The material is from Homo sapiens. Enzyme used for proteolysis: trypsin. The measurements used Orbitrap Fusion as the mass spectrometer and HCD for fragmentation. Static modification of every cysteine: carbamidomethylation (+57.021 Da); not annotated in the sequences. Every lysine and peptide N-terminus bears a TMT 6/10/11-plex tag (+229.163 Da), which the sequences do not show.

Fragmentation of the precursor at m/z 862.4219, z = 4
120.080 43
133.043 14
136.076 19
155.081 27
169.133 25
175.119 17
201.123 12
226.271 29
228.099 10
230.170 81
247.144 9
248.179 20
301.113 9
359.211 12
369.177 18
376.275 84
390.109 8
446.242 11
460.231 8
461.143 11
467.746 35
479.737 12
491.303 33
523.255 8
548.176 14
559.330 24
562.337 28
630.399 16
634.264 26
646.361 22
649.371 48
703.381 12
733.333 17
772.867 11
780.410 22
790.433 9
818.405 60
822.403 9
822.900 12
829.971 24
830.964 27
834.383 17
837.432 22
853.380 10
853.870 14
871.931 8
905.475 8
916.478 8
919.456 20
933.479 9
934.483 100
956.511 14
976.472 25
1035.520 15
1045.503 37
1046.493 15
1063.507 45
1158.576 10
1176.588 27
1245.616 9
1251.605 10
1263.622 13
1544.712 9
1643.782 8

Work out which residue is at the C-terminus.
K (lysine).

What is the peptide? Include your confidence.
{"ESLSGDTGSLSCDNALFVIDTTPGMSADK": 0.99}

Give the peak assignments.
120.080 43 immonium F
133.043 14 immonium C(cam)
136.076 19 none
155.081 27 int. PG
169.133 25 none
175.119 17 none
201.123 12 int. SL
226.271 29 none
228.099 10 none
230.170 81 cleaved tag
247.144 9 int. FV
248.179 20 none
301.113 9 int. DNA
359.211 12 b1
369.177 18 none
376.275 84 y1
390.109 8 int. CDN
446.242 11 b2
460.231 8 none
461.143 11 int. CDNA
467.746 35 y7 2+
479.737 12 none
491.303 33 y2
523.255 8 none
548.176 14 none
559.330 24 b3
562.337 28 y3
630.399 16 none
634.264 26 none
646.361 22 b4
649.371 48 y4
703.381 12 b5
733.333 17 none
772.867 11 y28 4+
780.410 22 y5
790.433 9 none
818.405 60 b6
822.403 9 none
822.900 12 none
829.971 24 none
830.964 27 none
834.383 17 none
837.432 22 y6
853.380 10 none
853.870 14 none
871.931 8 none
905.475 8 none
916.478 8 y7-H2O
919.456 20 b7
933.479 9 none
934.483 100 y7
956.511 14 none
976.472 25 b8
1035.520 15 y8
1045.503 37 b9-H2O
1046.493 15 none
1063.507 45 b9
1158.576 10 b10-H2O
1176.588 27 b10
1245.616 9 b11-H2O
1251.605 10 y10
1263.622 13 b11
1544.712 9 y28 2+
1643.782 8 none